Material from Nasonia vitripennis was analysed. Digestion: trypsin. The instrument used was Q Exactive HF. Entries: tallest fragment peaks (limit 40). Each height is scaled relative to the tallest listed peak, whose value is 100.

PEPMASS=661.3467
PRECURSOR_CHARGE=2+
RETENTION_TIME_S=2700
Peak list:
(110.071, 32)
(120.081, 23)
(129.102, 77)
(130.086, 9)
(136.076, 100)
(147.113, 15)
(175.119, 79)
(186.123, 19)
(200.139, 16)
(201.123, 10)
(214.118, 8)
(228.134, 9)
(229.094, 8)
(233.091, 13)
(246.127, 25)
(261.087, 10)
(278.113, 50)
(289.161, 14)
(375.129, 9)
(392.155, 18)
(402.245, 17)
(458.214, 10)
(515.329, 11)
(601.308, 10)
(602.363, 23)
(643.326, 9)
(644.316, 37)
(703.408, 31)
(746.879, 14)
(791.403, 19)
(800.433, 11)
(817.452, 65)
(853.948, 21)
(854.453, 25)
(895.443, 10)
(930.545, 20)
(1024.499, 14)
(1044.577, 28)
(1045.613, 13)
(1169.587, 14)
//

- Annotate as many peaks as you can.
  175.119 = y(1) +R, 289.161 = y(2) +N, 402.245 = y(3) +I, 515.329 = y(4) +I, 602.363 = y(5) +S, 703.408 = y(6) +T, 817.452 = y(7) +N, 1044.577 = y(9) +NL, 278.113 = b(2) +YN, 392.155 = b(3) +N, 800.433 = y(7)-NH3, 261.087 = b(2)-NH3, 375.129 = b(3)-NH3, 200.139 = NL-CO internal, 201.123 = SI internal, 228.134 = NL internal, 229.094 = NN internal, 136.076 = imm. Y

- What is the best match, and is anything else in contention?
  YNNLNTSIINR, probability 99%

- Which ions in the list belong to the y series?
  y1, y2, y3, y4, y5, y6, y7 and y9.